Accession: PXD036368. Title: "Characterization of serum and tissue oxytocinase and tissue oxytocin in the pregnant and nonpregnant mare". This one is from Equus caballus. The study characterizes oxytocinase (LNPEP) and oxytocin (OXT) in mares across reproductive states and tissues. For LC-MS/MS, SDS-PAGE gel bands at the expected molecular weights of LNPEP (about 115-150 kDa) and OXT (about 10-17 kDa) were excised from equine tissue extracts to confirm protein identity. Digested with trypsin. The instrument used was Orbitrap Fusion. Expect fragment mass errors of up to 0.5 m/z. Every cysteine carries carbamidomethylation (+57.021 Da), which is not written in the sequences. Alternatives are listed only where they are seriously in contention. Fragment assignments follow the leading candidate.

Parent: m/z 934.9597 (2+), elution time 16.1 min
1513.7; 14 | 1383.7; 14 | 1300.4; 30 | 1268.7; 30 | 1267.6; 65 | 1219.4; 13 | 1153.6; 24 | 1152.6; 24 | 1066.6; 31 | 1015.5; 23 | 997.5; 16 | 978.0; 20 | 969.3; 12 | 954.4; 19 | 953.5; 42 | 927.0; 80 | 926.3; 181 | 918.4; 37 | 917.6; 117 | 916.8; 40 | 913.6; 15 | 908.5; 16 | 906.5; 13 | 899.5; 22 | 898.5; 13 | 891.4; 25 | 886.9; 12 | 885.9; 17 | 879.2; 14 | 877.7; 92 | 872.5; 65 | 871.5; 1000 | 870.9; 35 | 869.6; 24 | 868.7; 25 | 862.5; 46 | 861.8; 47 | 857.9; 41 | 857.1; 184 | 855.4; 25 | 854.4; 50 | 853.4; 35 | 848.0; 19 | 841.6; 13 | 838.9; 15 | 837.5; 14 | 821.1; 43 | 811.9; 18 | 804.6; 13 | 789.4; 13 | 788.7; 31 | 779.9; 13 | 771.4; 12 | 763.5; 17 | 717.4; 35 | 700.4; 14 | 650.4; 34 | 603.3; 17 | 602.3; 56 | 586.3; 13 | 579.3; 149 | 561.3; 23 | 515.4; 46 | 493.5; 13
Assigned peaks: 602.3 y(5), 717.4 y(6) +N[Deamidated], 854.4 y(7) +H, 953.5 y(8) +V, 1066.6 y(9) +I, 821.1 y(14) 2+, 877.7 y(15) 2+ +L, 1015.5 b(9), 1152.6 b(10) +H, 1267.6 b(11) +N[Deamidated], 899.5 b(8)-NH3, 926.3 p-H2O 2+, 603.3 y(5) isotope, 855.4 y(7) isotope, 954.4 y(8) isotope, 1268.7 b(11) isotope
Ranked matches:
  DLKETSEIVHN[Deamidated]GNHFK: good, 95%
Formula: C81H125N23O28
Precursor mass error: -0.9 ppm
Share of listed intensity explained: 23%
Bond coverage: 7 of 15
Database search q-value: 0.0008
Source protein: Fatty acid-binding protein, liver (FABP1, F6UL59)
Taxon: Equus caballus
Observed mass: 1867.905 Da
Residues the ladder does not order: K3-E7, G12-K16